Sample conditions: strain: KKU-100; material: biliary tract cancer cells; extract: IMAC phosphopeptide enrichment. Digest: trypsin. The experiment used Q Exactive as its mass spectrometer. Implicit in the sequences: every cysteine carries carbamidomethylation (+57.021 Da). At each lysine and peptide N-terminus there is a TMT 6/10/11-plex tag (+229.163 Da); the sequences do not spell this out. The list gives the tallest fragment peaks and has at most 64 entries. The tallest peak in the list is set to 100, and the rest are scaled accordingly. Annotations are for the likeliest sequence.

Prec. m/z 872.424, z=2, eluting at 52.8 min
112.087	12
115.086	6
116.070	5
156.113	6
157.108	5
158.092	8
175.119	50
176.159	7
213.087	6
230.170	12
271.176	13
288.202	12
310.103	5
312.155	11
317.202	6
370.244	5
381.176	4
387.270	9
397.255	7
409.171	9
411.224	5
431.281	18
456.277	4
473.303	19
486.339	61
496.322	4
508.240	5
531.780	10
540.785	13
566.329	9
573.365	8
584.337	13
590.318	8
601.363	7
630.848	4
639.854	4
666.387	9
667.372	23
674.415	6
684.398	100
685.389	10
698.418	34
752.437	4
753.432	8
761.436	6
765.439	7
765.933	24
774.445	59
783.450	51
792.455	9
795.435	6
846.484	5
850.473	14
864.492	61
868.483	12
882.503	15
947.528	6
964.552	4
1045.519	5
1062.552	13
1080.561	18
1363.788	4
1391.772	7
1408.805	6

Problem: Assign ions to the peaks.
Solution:
| m/z | ion |
|---|---|
| 112.09 | imm(R-NH3) |
| 157.11 | y1-H2O+ |
| 158.09 | y1-NH3+ |
| 175.12 | y1+ |
| 213.09 | int PD |
| 230.17 | tag ion |
| 271.18 | y2-NH3+ |
| 288.20 | y2+ |
| 312.16 | int PDV |
| 317.20 | b1+ |
| 370.24 | y3-NH3+ |
| 387.27 | y3+ |
| 411.22 | int PDVV |
| 456.28 | b2-NH3+ |
| 473.30 | b2+ |
| 486.34 | y4+ |
| 573.37 | a3+ |
| 584.34 | b3-NH3+ |
| 601.36 | b3+ |
| 684.40 | b4-H3PO4+ |
| 698.42 | y6+ |
| 864.49 | y8-H3PO4+ |

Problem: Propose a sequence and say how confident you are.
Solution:
  SRQT[Phospho]PS[Phospho]PDVVLR - 99%